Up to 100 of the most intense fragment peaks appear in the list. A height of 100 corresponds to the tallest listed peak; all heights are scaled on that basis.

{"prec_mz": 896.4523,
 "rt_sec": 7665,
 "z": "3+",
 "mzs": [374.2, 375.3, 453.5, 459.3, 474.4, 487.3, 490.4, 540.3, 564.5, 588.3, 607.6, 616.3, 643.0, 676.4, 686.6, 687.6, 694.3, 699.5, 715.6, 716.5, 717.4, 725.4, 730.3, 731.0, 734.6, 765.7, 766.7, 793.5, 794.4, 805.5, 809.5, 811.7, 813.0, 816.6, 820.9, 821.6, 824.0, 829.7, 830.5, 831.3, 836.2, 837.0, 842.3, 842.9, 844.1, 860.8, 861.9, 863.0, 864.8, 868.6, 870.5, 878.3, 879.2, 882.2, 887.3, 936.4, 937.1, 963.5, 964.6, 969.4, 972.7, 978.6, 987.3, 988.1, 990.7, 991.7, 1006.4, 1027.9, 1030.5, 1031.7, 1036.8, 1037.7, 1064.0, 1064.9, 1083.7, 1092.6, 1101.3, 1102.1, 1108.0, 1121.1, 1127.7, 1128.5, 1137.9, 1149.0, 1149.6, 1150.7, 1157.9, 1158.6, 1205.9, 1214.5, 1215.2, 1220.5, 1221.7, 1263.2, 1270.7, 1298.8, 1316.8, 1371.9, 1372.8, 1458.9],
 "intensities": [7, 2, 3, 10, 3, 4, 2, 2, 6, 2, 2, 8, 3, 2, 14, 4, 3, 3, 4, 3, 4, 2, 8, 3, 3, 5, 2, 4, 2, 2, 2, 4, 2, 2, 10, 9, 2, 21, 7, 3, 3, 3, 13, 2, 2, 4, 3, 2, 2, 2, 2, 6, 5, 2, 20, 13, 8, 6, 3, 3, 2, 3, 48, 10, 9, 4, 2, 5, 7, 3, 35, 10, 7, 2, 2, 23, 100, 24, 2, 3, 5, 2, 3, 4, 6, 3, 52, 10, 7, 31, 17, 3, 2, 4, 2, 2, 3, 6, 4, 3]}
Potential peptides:
1) YPLIEVTVDQASPFHC(+57.02)LNEVSIR (0.99)
Formula: C120H187N31O37S
Matched intensity: 57%
Bond coverage: 16 of 22
From protein: NAD kinase 2 (nadK2, O34934)
Residues: 107-129
Species: Bacillus subtilis
Annotation: y4 at 474.4, y6 at 717.4, y8 at 990.7, y9 at 1127.7, y11++ at 686.6, y12 at 1458.9, y14++ at 829.7, y15++ at 887.3, y16++ at 936.4, y17++ at 987.3, y18++ at 1036.8, y19++ at 1101.3, y20++ at 1157.9, y21++ at 1214.5, y22+++ at 842.3, b3 at 374.2, b4 at 487.3, b5 at 616.3, b7 at 816.6, b9 at 1030.5, b10 at 1158.6, b12 at 1316.8, a4 at 459.3, y8 isotope at 991.7, b9 isotope at 1031.7, y9 isotope at 1128.5

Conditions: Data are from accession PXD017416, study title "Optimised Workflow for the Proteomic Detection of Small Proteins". The sample material stems from Bacillus subtilis subsp. subtilis str. 168. Experimental condition: strain: 168 trp+; material: cells; extract: trypsin digest; method: LTQ Orbitrap Elite, CID. Digestion of the proteins employed trypsin. The fragmentation method was CID. MS2 resolution: low (0.5 m/z tolerance).